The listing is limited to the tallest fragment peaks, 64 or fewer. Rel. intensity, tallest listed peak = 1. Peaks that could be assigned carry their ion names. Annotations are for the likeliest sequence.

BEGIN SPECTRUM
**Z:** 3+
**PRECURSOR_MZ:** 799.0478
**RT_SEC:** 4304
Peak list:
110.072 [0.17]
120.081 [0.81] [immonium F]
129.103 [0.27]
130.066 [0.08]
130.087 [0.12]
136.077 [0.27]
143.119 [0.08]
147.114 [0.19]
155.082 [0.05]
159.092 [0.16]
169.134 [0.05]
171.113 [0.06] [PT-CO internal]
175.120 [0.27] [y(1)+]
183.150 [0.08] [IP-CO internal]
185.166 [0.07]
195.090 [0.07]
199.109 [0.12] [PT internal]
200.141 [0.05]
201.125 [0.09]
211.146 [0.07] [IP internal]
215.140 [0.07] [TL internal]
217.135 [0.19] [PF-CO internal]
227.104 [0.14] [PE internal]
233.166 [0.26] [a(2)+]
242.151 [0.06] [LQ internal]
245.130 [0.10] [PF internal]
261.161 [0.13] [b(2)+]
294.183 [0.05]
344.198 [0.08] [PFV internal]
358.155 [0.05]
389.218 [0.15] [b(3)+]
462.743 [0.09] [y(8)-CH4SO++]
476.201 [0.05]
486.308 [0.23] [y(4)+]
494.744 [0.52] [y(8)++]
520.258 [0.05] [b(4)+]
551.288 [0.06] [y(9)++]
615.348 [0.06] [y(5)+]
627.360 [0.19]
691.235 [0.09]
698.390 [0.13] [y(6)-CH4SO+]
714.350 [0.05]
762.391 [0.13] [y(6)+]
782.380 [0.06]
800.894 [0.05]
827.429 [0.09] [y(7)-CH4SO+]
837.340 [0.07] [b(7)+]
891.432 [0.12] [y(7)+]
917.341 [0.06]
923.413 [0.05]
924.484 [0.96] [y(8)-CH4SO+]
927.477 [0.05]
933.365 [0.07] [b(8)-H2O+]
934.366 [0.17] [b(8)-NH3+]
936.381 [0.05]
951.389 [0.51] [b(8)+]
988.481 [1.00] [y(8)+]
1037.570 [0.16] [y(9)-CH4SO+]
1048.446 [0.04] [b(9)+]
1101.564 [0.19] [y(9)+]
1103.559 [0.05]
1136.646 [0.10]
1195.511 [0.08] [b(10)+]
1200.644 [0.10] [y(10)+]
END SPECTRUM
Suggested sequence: FLQMSDDNPFVIPEM(+15.99)EPTLR
ID confidence: 0.99
Close rivals: n/a
Monoisotopic mass: 2394.1236 Da
Explained intensity: 74%
Observed mass: 2394.122 Da
Order taken from the database: F1-L2, S5-D7, P17-L19

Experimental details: The digestion used trypsin. Spectra were acquired by HCD fragmentation.